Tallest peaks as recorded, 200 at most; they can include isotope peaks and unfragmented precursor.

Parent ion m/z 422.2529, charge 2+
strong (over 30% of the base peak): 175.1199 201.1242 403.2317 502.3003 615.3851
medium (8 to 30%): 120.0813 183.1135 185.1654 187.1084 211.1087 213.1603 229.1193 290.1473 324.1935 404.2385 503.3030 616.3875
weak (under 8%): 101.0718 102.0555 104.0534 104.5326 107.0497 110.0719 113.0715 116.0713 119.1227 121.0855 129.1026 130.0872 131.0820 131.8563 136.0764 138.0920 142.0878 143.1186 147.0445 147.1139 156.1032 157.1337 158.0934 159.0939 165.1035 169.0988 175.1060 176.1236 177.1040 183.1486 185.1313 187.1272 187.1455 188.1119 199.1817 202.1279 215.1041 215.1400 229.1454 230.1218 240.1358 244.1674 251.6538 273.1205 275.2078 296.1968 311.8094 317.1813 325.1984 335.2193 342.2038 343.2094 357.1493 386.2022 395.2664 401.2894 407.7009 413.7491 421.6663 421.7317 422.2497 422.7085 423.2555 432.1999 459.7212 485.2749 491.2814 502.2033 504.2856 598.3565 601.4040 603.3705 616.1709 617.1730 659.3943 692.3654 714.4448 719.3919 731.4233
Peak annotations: 102.0555: a1, 158.0934: y1-NH3, 175.1199: y1, 176.1236: y1 13C, 185.1654: int(VL-CO), 201.1242: a2, 202.1279: a2 13C, 211.1087: b2-H2O, 213.1603: int(VL), 229.1193: b2, 230.1218: b2 13C, 251.6538: y4 2+, 273.1205: y2-NH3, 290.1473: y2, 324.1935: b3-H2O, 325.1984: b3-H2O 13C, 342.2038: b3, 343.2094: b3 13C, 386.2022: y3-NH3, 403.2317: y3, 404.2385: y3 13C, 422.2497: prec 2+, 485.2749: y4-NH3, 502.3003: y4, 503.3030: y4 13C, 598.3565: y5-NH3, 615.3851: y5, 616.3875: y5 13C
Top candidate: EVLVLDR
Confidence in the match: 0.99
PTMs: none
Calculated mass: 842.4862 Da
Error: +6.0 ppm
Intensity explained: 76%
Protein: Phosphate-specific transport system accessory protein PhoU (phoU, Q72D45)
Residues: 147-153
Order taken from the database: E1-V2

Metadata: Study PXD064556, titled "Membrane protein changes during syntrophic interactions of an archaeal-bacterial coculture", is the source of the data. Species listed for the study: Nitratidesulfovibrio vulgaris str. Hildenborough and Methanococcus maripaludis S2. Sample conditions: material: whole cells; medium: CCMA medium, anaerobic, 37 °C; time: stationary phase. Protein cleavage by trypsin. Instrument used: Orbitrap Exploris 480. Fragmentation used: HCD.